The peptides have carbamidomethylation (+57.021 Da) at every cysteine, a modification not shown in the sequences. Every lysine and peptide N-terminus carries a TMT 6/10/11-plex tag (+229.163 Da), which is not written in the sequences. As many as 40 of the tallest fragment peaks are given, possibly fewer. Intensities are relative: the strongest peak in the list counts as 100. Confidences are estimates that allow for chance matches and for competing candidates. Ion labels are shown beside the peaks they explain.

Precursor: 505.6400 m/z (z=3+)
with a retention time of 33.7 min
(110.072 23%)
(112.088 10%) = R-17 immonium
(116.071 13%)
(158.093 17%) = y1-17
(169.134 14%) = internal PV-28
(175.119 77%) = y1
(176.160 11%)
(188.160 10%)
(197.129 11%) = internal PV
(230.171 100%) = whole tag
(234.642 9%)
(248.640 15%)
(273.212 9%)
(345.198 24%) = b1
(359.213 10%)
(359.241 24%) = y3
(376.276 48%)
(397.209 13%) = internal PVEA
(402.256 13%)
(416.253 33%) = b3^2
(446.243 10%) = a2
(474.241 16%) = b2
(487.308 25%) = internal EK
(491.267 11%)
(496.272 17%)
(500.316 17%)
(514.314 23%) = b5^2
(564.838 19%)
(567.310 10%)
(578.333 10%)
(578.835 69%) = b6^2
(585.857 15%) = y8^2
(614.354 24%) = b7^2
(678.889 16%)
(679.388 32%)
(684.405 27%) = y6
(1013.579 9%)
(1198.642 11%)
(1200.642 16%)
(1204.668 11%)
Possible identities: {"DEKPVEAIR": "99%"}
Modifications: only the fixed ones
Formula: C61[13C]8H117N15[15N]2O20
Monoisotopic mass: 1513.8870 Da
Backbone bonds with an ion: 7 of 8
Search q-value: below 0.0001
Protein: DnaJ homolog subfamily C member 3 (Dnajc3, Q91YW3)
Taxon: Mus musculus
Precursor neutral mass: 1513.898 Da
Order taken from the database: P4-V5

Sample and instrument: Species of origin: Mus musculus. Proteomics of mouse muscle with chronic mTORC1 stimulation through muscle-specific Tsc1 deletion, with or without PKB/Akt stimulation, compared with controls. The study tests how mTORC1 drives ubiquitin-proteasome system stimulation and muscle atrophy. Experimental condition: material: skeletal muscle. Proteins were cut into peptides with trypsin. Spectra from Q Exactive HF.